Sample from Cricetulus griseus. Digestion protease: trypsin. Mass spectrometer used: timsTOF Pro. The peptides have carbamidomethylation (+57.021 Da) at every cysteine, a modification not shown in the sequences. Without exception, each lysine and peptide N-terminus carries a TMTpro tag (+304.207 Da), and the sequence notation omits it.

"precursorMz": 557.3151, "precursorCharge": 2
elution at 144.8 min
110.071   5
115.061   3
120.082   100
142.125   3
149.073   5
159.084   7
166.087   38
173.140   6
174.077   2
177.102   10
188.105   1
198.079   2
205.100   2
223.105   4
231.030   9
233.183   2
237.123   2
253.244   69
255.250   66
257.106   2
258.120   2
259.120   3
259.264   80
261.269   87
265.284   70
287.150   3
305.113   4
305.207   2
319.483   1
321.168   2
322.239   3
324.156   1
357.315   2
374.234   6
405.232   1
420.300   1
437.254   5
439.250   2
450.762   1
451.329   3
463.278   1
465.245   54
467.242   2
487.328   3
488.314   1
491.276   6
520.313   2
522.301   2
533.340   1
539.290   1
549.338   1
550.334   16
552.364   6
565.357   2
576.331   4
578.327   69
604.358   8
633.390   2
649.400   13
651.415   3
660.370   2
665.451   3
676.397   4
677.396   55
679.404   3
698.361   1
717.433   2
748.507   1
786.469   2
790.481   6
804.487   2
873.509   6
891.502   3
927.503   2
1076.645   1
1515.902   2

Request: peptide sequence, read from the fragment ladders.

Precursor at m/z 557.3151 and 2+, hence neutral mass 1112.616 Da.

y ions in order from the C-terminus, measured from water plus a proton (19.018):
y1 166.087: +147.069 = F
y2 223.105: +57.018 = G
y3 324.156: +101.051 = T
y 649.400: +325.244 = residues not identified by this step
Going from the last y ion to the whole peptide (MH+): 464.22 = C(+57.02) with the terminal +304.21

In the b series, reading runs from the N-terminus and begins at a proton (1.007):
b1 465.245: +464.238 = C(+57.02) with the terminal +304.21
b2 578.327: +113.082 = L/I
b3 677.396: +99.069 = V
b4 790.481: +113.085 = L/I
From the final b ion to the whole peptide (MH+ minus water): 305.13 = residues not identified by this step

It matches CLVLTGF, which is 1112.622 Da by calculation. The mass differences alone cannot distinguish L from I.

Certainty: 98%
Assigned peaks:
* 166.087 = y1
* 223.105 = y2
* 324.156 = y3
* 649.400 = y6
* 465.245 = b1
* 578.327 = b2
* 677.396 = b3
* 790.481 = b4
* 873.509 = b5-H2O
* 437.254 = a1
* 550.334 = a2
* 120.082 = Imm-F